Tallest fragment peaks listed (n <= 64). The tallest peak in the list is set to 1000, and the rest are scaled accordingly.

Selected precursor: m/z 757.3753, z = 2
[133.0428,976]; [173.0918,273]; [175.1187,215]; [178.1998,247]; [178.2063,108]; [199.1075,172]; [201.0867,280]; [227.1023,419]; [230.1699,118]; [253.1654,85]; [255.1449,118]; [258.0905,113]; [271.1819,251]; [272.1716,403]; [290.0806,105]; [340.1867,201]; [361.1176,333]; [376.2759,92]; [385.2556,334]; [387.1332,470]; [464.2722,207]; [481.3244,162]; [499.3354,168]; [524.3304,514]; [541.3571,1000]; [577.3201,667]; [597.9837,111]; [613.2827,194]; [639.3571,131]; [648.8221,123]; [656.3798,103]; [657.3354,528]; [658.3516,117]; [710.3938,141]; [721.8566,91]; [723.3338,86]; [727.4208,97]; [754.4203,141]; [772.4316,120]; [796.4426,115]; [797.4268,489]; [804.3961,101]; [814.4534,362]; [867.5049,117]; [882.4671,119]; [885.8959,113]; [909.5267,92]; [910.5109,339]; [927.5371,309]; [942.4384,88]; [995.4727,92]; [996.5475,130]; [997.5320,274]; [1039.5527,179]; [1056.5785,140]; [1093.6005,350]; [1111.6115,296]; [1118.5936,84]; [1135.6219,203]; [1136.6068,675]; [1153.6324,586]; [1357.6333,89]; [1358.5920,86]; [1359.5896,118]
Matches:
1. AEC[+57.0215]PELSADLRPR: almost certain
Error: +0.4 ppm | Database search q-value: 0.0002 | Protein match: Alpha-tocopherol transfer protein (Ttpa, Q8BWP5) | Residues the ladder does not order: L10-R11
What each peak is: 175.1187 y1 | 272.1716 y2 | 541.3571 y4 | 656.3798 y5 | 727.4208 y6 | 814.4534 y7 | 927.5371 y8 | 464.2722 y8++ | 1056.5785 y9 | 1153.6324 y10 | 577.3201 y10++ | 657.3354 y11++ | 721.8566 y12++ | 201.0867 b2 | 361.1176 b3 | 255.1449 y2-NH3 | 524.3304 y4-NH3 | 639.3571 y5-NH3 | 710.3938 y6-NH3 | 796.4426 y7-H2O | 797.4268 y7-NH3 | 909.5267 y8-H2O | 910.5109 y8-NH3 | 1039.5527 y9-NH3 | 1135.6219 y10-H2O | 1136.6068 y10-NH3 | 648.8221 y11-NH3++ | 613.2827 b11-NH3++ | 173.0918 a2 | 199.1075 int PE-CO | 227.1023 int PE | 258.0905 int C[+57.0215]P | 290.0806 int EC[+57.0215] | 340.1867 int PEL | 387.1332 int EC[+57.0215]P | 133.0428 immonium C(cam)

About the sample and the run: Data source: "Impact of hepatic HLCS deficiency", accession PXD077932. The sample was taken from Mus musculus. Sample details: run type: fraction series; material: liver; genotype: Hlcs floxed; time: 24 h fasted; tmt mix: eGFP-injected control and iCre-injected Hlcs liver knockout; fraction: 19. enzyme=trypsin. Fragmentation: HCD; instrument: Orbitrap Fusion Lumos.